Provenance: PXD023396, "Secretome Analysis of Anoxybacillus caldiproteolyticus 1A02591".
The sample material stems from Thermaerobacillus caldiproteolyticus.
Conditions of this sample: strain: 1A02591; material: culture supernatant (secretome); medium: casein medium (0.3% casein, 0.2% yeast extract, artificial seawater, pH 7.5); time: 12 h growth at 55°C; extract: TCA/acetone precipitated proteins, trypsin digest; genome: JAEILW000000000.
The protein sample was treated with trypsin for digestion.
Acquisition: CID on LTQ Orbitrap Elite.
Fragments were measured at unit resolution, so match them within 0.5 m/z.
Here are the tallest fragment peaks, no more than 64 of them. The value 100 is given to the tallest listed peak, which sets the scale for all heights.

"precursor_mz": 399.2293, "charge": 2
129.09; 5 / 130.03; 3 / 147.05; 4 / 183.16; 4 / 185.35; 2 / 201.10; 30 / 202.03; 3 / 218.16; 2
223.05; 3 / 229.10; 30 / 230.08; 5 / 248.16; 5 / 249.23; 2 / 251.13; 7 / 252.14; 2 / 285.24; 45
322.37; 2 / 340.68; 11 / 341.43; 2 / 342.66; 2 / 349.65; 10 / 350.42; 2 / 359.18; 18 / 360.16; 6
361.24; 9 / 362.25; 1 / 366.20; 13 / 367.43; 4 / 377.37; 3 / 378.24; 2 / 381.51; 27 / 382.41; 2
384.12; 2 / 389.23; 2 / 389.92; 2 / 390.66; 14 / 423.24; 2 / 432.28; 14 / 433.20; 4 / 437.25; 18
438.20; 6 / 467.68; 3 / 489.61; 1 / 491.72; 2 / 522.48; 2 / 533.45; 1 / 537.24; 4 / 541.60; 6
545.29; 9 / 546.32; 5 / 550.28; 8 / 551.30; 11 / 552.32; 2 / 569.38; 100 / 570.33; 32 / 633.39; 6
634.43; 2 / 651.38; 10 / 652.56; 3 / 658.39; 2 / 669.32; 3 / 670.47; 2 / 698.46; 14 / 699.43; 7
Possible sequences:
* VEHALTK (confidence 0.99)
Theoretical neutral mass: 796.4443 Da
Mass error: -0.3 ppm
Matched intensity: 71%
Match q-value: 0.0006
Protein: Putative CoA-binding protein (HNR31_002616, A0A7V9Z851)
Position in protein: 131-137
Observed mass: 796.444 Da
Fragment assignments:
* 129.09 = y1-H2O
* 147.05 = y1
* 201.10 = a2
* 229.10 = b2
* 248.16 = y2
* 285.24 = y5^2+
* 340.68 = y6-H2O^2+
* 349.65 = y6^2+
* 361.24 = y3
* 362.25 = y3 isotope
* 366.20 = b3
* 432.28 = y4
* 433.20 = y4 isotope
* 437.25 = b4
* 438.20 = b4 isotope
* 550.28 = b5
* 551.30 = y5-H2O
* 569.38 = y5
* 570.33 = y5 isotope
* 633.39 = b6-H2O
* 634.43 = b6-H2O isotope
* 651.38 = b6
* 652.56 = b6 isotope
* 698.46 = y6
* 699.43 = y6 isotope